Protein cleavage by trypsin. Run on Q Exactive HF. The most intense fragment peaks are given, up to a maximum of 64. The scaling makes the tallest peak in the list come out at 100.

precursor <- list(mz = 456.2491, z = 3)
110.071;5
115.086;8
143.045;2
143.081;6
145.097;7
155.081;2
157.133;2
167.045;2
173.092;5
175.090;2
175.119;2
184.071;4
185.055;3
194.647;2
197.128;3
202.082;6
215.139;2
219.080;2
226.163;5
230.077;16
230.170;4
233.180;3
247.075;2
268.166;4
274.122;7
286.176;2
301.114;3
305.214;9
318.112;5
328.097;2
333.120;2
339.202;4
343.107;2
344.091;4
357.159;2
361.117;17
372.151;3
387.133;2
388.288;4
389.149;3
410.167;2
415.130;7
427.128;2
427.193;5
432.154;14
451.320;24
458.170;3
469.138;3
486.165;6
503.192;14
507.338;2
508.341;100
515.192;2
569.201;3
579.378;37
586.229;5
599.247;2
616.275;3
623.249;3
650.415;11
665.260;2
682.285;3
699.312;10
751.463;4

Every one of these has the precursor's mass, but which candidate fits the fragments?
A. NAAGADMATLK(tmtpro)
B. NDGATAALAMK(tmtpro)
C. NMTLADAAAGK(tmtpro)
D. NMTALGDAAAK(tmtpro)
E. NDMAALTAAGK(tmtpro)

Answer: E (NDMAALTAAGK(tmtpro)).

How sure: 0.99
Interpreted peaks:
115.086 → int. AA-CO
143.081 → int. AA
145.097 → int. TA-CO
155.081 → int. TA-H2O
173.092 → int. TA
197.128 → int. LT-H2O
202.082 → a2
215.139 → int. LT
219.080 → int. DM-CO
226.163 → y1^2
230.077 → b2
247.075 → int. DM
268.166 → int. ALT-H2O
274.122 → int. MAA
286.176 → int. ALT
305.214 → whole tag
318.112 → int. DMA
333.120 → a3
343.107 → b3-H2O
344.091 → b3-NH3
361.117 → b3
389.149 → int. DMAA
415.130 → b4-NH3
432.154 → b4
451.320 → y1
486.165 → b5-NH3
503.192 → b5
508.341 → y2
579.378 → y3
599.247 → b6-NH3
616.275 → b6
650.415 → y4
699.312 → b7-H2O
751.463 → y5